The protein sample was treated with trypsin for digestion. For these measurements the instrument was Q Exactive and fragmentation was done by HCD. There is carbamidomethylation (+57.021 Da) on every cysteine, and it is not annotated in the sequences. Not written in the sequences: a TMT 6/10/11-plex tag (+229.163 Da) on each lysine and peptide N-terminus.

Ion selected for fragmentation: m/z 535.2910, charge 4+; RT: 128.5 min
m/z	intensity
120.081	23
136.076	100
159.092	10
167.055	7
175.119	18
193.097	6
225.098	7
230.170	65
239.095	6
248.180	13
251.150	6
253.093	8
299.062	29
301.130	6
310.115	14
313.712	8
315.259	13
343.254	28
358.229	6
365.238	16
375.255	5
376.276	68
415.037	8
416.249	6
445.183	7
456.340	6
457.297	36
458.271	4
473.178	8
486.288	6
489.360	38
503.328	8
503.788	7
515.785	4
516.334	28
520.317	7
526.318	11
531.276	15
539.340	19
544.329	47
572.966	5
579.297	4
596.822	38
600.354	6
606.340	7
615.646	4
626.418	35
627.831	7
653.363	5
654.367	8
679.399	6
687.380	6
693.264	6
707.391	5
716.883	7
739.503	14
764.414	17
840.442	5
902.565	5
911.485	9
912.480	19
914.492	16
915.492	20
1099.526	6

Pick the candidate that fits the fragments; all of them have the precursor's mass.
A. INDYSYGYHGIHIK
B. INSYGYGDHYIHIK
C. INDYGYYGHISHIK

Answer: B

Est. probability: 0.99
Matched peaks: y1+ at 376.276, y2+ at 489.360, y3+ at 626.418, y3++ at 313.712, y4+ at 739.503, y5+ at 902.565, y6++ at 520.317, y8++ at 606.340, b1+ at 343.254, b2+ at 457.297, b3+ at 544.329, b4+ at 707.391, b5+ at 764.414, b8+ at 1099.526, b3-H2O+ at 526.318, a1+ at 315.259, a3+ at 516.334, a4+ at 679.399, int. DH-CO at 225.098, int. IH at 251.150, int. DH at 253.093, int. HY at 301.130, int. GDH at 310.115, int. YGDH at 473.178, imm(Y) at 136.076, intact tag at 230.170